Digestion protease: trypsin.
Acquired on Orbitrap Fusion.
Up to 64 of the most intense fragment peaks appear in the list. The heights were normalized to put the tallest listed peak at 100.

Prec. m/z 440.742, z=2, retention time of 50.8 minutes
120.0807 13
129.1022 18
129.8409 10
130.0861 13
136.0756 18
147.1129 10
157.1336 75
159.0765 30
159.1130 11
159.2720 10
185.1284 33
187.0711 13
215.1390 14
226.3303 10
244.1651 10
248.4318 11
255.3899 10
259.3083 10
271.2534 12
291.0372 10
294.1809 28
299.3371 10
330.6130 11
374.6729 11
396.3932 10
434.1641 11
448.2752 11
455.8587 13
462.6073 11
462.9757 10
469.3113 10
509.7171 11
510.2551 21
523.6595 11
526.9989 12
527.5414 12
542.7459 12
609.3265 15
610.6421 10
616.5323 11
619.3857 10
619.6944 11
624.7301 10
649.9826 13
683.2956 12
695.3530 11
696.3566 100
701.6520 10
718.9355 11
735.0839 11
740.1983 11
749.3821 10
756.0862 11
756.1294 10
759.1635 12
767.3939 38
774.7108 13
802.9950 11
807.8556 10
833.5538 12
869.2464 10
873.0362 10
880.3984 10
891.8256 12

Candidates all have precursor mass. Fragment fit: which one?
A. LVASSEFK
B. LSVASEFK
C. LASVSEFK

Choice C, LASVSEFK. Matched b and y fragment ions: 4 for A, 4 for B and 7 for C.

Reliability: very strong, 99%
Fragment matches: 120.0807 -> imm. F, 129.1022 -> y(1)-18, 130.0861 -> y(1)-17, 147.1129 -> y(1), 157.1336 -> a(2), 185.1284 -> b(2), 244.1651 -> a(3), 294.1809 -> y(2), 510.2551 -> y(4), 609.3265 -> y(5), 696.3566 -> y(6), 749.3821 -> y(7)-18, 767.3939 -> y(7)